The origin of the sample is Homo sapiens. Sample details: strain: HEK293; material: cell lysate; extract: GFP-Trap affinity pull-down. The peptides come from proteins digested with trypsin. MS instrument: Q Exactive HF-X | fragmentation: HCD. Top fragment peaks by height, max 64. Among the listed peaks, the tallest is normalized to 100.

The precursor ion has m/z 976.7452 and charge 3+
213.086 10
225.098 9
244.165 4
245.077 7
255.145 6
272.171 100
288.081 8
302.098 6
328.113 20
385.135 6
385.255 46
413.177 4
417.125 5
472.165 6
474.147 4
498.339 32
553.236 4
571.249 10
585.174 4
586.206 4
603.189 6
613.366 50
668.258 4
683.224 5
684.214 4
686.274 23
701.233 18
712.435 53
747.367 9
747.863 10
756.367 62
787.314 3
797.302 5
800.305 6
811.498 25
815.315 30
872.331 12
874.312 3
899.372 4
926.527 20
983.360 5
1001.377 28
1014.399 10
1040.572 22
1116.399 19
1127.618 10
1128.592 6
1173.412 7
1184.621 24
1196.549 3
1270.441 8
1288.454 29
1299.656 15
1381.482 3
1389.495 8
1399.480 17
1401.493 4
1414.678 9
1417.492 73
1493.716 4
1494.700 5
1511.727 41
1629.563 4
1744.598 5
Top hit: HSTSGTDEGEDGDEPDDGSNDVVDLLPR (0.99)
Mods: none
Mass error: -1.3 ppm
Protein match: Cytoskeleton-associated protein 5 (CKAP5, Q14008)
Taxon: Homo sapiens
Neutral mass: 2927.214 Da
Order taken from the database: H1-S2, T3-S4, G5-T6, G18-S19, P27-R28
Annotated peaks: 213.09 (internal PD), 225.10 (b2), 245.08 (internal DE), 255.15 (y2-NH3), 272.17 (y2), 288.08 (internal DGD), 302.10 (internal DEG), 328.11 (internal PDD), 385.14 (internal PDDG), 385.26 (y3), 413.18 (b4), 417.13 (internal EDGD), 472.17 (internal PDDGS), 498.34 (y4), 553.24 (b6-H2O), 571.25 (b6), 586.21 (internal PDDGSN), 613.37 (y5), 668.26 (b7-H2O), 686.27 (b7), 712.44 (y6), 747.37 (y14-H2O^2), 747.86 (y14-NH3^2), 756.37 (y14^2), 797.30 (b8-H2O), 811.50 (y7), 815.32 (b8), 872.33 (b9), 926.53 (y8), 983.36 (b10-H2O), 1001.38 (b10), 1040.57 (y9), 1116.40 (b11), 1173.41 (b12), 1184.62 (y11), 1270.44 (b13-H2O), 1288.45 (b13), 1299.66 (y12), 1389.50 (a14), 1399.48 (b14-H2O), 1414.68 (y13), 1417.49 (b14), 1493.72 (y14-H2O), 1494.70 (y14-NH3), 1511.73 (y14), 1629.56 (b16), 1744.60 (b17)